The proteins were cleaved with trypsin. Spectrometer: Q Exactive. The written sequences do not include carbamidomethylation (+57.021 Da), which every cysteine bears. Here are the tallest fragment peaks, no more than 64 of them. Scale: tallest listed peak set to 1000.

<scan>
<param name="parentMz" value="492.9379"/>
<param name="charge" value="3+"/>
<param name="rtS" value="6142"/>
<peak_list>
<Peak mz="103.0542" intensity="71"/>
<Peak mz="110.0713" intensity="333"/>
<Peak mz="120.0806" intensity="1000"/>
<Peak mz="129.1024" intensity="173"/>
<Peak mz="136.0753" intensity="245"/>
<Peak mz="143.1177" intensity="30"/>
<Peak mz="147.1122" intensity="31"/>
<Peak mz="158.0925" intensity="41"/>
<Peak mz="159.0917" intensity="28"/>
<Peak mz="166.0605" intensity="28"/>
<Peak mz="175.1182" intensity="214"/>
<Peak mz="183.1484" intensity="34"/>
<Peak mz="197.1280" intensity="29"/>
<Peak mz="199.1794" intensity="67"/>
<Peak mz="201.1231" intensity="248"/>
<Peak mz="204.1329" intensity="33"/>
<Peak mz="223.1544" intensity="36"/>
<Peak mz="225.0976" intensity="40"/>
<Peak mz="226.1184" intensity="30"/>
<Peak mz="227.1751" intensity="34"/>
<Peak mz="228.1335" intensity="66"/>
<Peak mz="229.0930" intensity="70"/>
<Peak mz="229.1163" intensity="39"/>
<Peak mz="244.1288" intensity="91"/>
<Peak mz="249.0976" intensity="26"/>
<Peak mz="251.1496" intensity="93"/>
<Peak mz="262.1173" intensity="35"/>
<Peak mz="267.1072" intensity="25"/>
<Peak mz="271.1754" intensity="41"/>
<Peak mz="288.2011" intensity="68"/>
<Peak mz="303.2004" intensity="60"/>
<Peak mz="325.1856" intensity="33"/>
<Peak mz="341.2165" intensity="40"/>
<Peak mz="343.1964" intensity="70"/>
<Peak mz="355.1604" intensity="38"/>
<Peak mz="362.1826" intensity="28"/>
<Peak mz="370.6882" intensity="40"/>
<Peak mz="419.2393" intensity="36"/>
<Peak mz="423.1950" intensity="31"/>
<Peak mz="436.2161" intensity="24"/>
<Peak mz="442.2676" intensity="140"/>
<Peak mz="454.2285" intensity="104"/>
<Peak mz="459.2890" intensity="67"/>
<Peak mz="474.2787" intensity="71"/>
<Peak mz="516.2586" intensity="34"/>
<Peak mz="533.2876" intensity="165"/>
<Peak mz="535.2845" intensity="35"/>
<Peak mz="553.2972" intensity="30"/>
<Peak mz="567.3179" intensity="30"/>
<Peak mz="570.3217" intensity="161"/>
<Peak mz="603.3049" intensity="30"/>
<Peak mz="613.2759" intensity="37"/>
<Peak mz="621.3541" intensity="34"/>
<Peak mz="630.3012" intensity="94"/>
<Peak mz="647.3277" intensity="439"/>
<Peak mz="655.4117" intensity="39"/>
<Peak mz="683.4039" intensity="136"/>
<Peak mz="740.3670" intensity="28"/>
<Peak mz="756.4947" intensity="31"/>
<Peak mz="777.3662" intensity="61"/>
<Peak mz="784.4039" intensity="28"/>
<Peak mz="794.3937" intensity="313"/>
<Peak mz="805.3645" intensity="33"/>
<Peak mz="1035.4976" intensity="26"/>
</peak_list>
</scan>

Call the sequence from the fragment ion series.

For the precursor at m/z 492.9379 in charge state 3+, the neutral mass is 1475.792 Da.

y series, read from the C-terminus, starting from water plus a proton (19.018):
y1 175.1182: +156.1004 = R
y2 288.2011: +113.0829 = L/I
y3 419.2393: +131.0382 = M
y4 533.2876: +114.0483 = N
y5 647.3277: +114.0401 = N
y6 794.3937: +147.0660 = F
Delta (MH+ - last y): 682.41 = residues left unassigned

b ladder, starting at 1.007 for a proton, read from the N-terminus:
b2 244.1288: +243.1215 = perhaps D + K, or R + S (order unknown)
b3 343.1964: +99.0676 = V
b4 442.2676: +99.0712 = V
b5 570.3217: +128.0541 = Q
b6 683.4039: +113.0822 = L/I

Putting the steps together: <243.1215>VVQLFNNMLR. This is not a full sequence. L stands for leucine or isoleucine, which have the same mass.

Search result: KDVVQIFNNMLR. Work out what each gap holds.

- KD: calculated 243.122, observed 243.1215
Its calculated mass is 1475.792 Da, and the precursor gives 1475.792.

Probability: 0.99
Assignments:
Imm-F: 120.0806
y1-NH3: 158.0925
y1: 175.1182
b2-H2O: 226.1184
int(VQ): 228.1335
int(NN): 229.0930
b2: 244.1288
int(FN): 262.1173
y2-NH3: 271.1754
y2: 288.2011
b3-H2O: 325.1856
int(VQI): 341.2165
b3: 343.1964
y3: 419.2393
b4: 442.2676
y4-NH3: 516.2586
y4: 533.2876
b5-NH3: 553.2972
b5: 570.3217
y5-NH3: 630.3012
y5: 647.3277
a6: 655.4117
b6: 683.4039
y6-NH3: 777.3662
y6: 794.3937